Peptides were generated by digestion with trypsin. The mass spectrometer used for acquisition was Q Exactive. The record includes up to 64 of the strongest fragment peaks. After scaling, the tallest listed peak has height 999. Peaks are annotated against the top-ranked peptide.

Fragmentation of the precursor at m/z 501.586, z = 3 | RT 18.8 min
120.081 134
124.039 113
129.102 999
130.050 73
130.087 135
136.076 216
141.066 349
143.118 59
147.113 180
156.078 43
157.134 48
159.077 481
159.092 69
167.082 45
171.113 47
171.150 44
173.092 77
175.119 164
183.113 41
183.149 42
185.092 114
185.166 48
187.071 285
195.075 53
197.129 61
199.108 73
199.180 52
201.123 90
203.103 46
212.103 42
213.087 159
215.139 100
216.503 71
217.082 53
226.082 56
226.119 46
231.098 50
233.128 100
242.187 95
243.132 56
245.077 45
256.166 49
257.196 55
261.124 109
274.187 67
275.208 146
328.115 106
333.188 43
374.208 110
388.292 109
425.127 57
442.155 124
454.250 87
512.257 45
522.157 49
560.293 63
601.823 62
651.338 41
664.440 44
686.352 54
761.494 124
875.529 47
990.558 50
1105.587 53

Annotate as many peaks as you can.
y1+ at 147.113, y2+ at 275.208, y3+ at 388.292, y5+ at 664.440, y6+ at 761.494, y7+ at 875.529, y8+ at 990.558, y9+ at 1105.587, y10++ at 601.823, b2+ at 187.071, y1-H2O+ at 129.102, y1-NH3+ at 130.087, y2-H2O+ at 257.196, a2+ at 159.077, internal-PDD at 328.115, internal-PYI at 374.208, internal-NPDD at 442.155, immonium Y at 136.076

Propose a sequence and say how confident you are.
GENPDDNPYIIKK
Confidence in the match: 99%

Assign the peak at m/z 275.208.
At m/z 275.208 the ion is y2+, which denotes the last 2 residues (KK), charge 1+.

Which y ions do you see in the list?
y1, y2, y3, y5, y6, y7, y8, y9 and y10.

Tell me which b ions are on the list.
b2.

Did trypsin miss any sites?
The count is 1, after K12.